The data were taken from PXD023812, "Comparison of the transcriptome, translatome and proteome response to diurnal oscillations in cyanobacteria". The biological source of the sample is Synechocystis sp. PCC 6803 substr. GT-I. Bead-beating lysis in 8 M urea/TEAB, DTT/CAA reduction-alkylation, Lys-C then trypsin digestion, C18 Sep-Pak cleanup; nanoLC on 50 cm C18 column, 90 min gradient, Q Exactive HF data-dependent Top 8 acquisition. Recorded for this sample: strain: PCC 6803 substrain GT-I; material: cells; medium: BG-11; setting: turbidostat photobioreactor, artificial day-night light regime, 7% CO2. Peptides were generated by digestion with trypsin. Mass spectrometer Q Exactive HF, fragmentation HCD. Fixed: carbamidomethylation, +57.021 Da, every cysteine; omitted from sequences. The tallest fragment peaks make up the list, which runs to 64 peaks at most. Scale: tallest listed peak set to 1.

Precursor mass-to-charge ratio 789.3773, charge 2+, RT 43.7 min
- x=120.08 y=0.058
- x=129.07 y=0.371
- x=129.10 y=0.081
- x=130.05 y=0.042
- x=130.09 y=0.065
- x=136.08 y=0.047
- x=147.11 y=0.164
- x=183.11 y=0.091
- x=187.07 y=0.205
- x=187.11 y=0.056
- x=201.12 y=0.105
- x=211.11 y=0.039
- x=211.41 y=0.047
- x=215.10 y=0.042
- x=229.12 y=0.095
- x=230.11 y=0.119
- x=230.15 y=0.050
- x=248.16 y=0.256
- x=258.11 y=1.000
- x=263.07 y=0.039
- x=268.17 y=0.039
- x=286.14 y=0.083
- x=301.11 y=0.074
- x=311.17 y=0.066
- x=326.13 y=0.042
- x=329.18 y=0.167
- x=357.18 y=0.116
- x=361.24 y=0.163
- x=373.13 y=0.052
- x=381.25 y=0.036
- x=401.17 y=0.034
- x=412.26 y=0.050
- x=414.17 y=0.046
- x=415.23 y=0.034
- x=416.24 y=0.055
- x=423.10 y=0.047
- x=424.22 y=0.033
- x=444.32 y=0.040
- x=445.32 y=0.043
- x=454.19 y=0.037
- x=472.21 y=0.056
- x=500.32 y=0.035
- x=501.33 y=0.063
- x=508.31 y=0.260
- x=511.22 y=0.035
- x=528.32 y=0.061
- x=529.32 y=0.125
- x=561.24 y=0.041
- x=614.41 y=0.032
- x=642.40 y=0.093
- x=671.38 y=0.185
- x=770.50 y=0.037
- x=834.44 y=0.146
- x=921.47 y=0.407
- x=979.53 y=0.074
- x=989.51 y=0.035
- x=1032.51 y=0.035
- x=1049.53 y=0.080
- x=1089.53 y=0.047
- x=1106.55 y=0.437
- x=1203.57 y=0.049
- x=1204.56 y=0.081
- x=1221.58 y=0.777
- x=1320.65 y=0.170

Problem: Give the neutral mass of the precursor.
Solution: With 1.00728 as the proton mass, (m/z − 1.00728) × 2 = 1576.740 Da.

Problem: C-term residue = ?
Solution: Residue: lysine (K).

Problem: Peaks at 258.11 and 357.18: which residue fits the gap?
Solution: The difference is 99.07, which corresponds to valine (V), residue mass 99.07.

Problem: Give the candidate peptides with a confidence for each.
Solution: AGEVDGQSYYFLTK [0.99]

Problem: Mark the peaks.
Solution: 258.11 = b3, 1221.58 = y10, 1106.55 = y9, 921.47 = y7, 129.07 = b2, 508.31 = y4, 248.16 = y2, 187.07 = internal GE, 671.38 = y5, 1320.65 = y11, 329.18 = a4, 147.11 = y1, 361.24 = y3, 834.44 = y6, 230.11 = a3, 357.18 = b4, 201.12 = internal EV-CO, 229.12 = internal EV, 286.14 = internal GEV, 129.10 = y1-H2O, 1204.56 = y10-NH3, 1049.53 = y8, 301.11 = internal DGQ, 130.09 = y1-NH3, 120.08 = immonium F, 187.11 = internal VD-CO, 472.21 = b5, 230.15 = y2-H2O, 1203.57 = y10-H2O, 1089.53 = y9-NH3, 136.08 = immonium Y, 414.17 = internal SYY, 215.10 = internal VD, 561.24 = internal SYYF, 211.11 = internal EV-H2O, 454.19 = b5-H2O, 511.22 = b6-H2O, 1032.51 = y8-NH3, 401.17 = internal GEVD, 424.22 = internal YFL

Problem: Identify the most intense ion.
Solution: Peak m/z 258.11 -> b3: the first 3 residues (AGE), charge 1+.

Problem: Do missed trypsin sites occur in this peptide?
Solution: The peptide contains none.